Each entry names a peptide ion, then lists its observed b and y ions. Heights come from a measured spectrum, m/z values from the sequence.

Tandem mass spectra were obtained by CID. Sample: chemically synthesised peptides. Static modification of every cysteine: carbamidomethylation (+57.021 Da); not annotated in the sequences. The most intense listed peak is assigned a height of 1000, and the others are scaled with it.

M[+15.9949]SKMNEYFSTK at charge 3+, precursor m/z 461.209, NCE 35
mass 147.113; rel 26; id y1 / mass 168.100; rel 4; id y3²⁺ / mass 182.088; rel 2; id b3²⁺
mass 235.075; rel 32; id b2 / mass 241.634; rel 81; id y4²⁺ / mass 248.160; rel 45; id y2
mass 304.630; rel 63; id b5²⁺ / mass 323.166; rel 152; id y5²⁺ / mass 335.193; rel 271; id y3
mass 363.170; rel 17; id b3 / mass 369.151; rel 359; id b6²⁺ / mass 444.709; rel 70; id y7²⁺
mass 450.683; rel 265; id b7²⁺ / mass 482.261; rel 1000; id y4 / mass 494.210; rel 19; id b4
mass 510.229; rel 91; id y8²⁺ / mass 524.217; rel 61; id b8²⁺ / mass 567.733; rel 111; id b9²⁺
mass 574.276; rel 132; id y9²⁺ / mass 608.253; rel 104; id b5 / mass 617.792; rel 317; id y10²⁺
mass 618.257; rel 317; id b10²⁺ / mass 645.324; rel 562; id y5 / mass 737.296; rel 220; id b6
mass 774.367; rel 109; id y6 / mass 888.410; rel 10; id y7 / mass 900.359; rel 42; id b7
mass 1019.450; rel 6; id y8

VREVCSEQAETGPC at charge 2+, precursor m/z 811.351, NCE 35
mass 256.177; rel 18; id b2 / mass 276.101; rel 481; id y2 / mass 333.123; rel 381; id y3
mass 385.219; rel 43; id b3 / mass 430.700; rel 3; id b7²⁺ / mass 434.170; rel 398; id y4
mass 484.288; rel 159; id b4 / mass 494.729; rel 1; id b8²⁺ / mass 530.248; rel 3; id b9²⁺
mass 563.213; rel 143; id y5 / mass 594.769; rel 5; id b10²⁺ / mass 634.250; rel 186; id y6
mass 644.318; rel 201; id b5 / mass 645.293; rel 49; id b11²⁺ / mass 673.804; rel 42; id b12²⁺
mass 722.330; rel 127; id b13²⁺ / mass 731.350; rel 118; id b6 / mass 762.309; rel 156; id y7
mass 860.393; rel 336; id b7 / mass 891.351; rel 53; id y8 / mass 978.383; rel 115; id y9
mass 988.452; rel 521; id b8 / mass 1059.489; rel 606; id b9 / mass 1138.414; rel 133; id y10
mass 1188.531; rel 1000; id b10 / mass 1237.482; rel 20; id y11 / mass 1289.579; rel 807; id b11
mass 1346.600; rel 736; id b12 / mass 1366.525; rel 36; id y12 / mass 1443.653; rel 1; id b13
mass 1522.626; rel 1; id y13

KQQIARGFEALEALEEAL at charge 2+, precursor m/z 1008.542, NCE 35
mass 332.182; rel 3; id y3 / mass 385.219; rel 8; id b3 / mass 461.224; rel 9; id y4
mass 498.303; rel 14; id b4 / mass 529.791; rel 12; id b9²⁺ / mass 565.309; rel 12; id b10²⁺
mass 569.341; rel 13; id b5 / mass 574.308; rel 12; id y5 / mass 621.851; rel 22; id b11²⁺
mass 645.345; rel 18; id y6 / mass 686.373; rel 84; id b12²⁺ / mass 721.891; rel 175; id b13²⁺
mass 724.375; rel 4; id y13²⁺ / mass 725.442; rel 44; id b6 / mass 774.388; rel 19; id y7
mass 778.433; rel 178; id b14²⁺ / mass 782.463; rel 16; id b7 / mass 816.436; rel 6; id y15²⁺
mass 842.954; rel 433; id b15²⁺ / mass 880.465; rel 6; id y16²⁺ / mass 887.472; rel 32; id y8
mass 907.476; rel 569; id b16²⁺ / mass 929.532; rel 88; id b8 / mass 942.994; rel 1000; id b17²⁺
mass 944.494; rel 46; id y17²⁺ / mass 958.509; rel 14; id y9 / mass 1058.574; rel 141; id b9
mass 1087.552; rel 7; id y10 / mass 1129.611; rel 104; id b10 / mass 1234.620; rel 2; id y11
mass 1242.695; rel 183; id b11 / mass 1291.642; rel 2; id y12 / mass 1371.738; rel 196; id b12
mass 1442.775; rel 107; id b13 / mass 1447.743; rel 21; id y13 / mass 1518.780; rel 31; id y14
mass 1555.859; rel 71; id b14 / mass 1631.864; rel 14; id y15 / mass 1684.902; rel 20; id b15
mass 1759.922; rel 17; id y16 / mass 1813.944; rel 1; id b16 / mass 1884.981; rel 1; id b17
mass 1887.981; rel 3; id y17

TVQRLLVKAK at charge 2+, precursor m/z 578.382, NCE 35
mass 201.123; rel 40; id b2 / mass 218.150; rel 158; id y2 / mass 329.182; rel 34; id b3
mass 336.244; rel 5; id y6²⁺ / mass 346.245; rel 92; id y3 / mass 356.229; rel 17; id b6²⁺
mass 405.763; rel 23; id b7²⁺ / mass 414.295; rel 40; id y7²⁺ / mass 445.313; rel 93; id y4
mass 469.811; rel 87; id b8²⁺ / mass 478.324; rel 82; id y8²⁺ / mass 485.283; rel 72; id b4
mass 505.329; rel 1000; id b9²⁺ / mass 527.858; rel 46; id y9²⁺ / mass 558.397; rel 93; id y5
mass 598.367; rel 43; id b5 / mass 671.481; rel 37; id y6 / mass 711.451; rel 205; id b6
mass 810.520; rel 618; id b7 / mass 827.583; rel 93; id y7 / mass 938.615; rel 592; id b8
mass 955.641; rel 51; id y8 / mass 1009.652; rel 184; id b9 / mass 1054.709; rel 1; id y9